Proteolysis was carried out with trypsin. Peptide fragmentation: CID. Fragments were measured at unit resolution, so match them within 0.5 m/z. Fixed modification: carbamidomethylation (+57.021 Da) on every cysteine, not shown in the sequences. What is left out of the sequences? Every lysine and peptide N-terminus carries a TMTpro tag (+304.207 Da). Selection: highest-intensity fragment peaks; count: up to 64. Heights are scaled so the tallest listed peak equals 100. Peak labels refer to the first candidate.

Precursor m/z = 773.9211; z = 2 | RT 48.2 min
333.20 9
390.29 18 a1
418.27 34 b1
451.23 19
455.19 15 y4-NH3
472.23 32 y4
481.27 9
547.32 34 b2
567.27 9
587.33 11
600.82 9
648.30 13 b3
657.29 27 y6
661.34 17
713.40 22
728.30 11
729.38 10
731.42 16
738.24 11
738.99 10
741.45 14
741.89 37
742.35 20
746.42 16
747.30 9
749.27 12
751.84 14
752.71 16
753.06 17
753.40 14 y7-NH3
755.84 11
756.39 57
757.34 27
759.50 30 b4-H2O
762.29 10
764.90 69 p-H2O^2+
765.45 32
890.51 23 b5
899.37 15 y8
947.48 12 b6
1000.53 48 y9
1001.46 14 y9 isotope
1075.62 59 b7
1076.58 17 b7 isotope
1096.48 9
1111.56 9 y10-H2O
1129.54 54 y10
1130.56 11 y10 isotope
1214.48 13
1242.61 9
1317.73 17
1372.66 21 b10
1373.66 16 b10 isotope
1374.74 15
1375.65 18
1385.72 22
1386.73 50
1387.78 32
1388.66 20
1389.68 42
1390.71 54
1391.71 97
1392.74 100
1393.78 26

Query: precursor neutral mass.
That works out to 1545.828 Da: (m/z − 1.00728) × 2.

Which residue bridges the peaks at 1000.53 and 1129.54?
Here the gap is 129.01, a match for glutamate (E) with its residue mass of 129.04.

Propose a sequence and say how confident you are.
LETELGQPAER (confidence 99%)

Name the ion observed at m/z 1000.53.
Ion y9 is the peak at m/z 1000.53: the last 9 residues (TELGQPAER), charge 1+.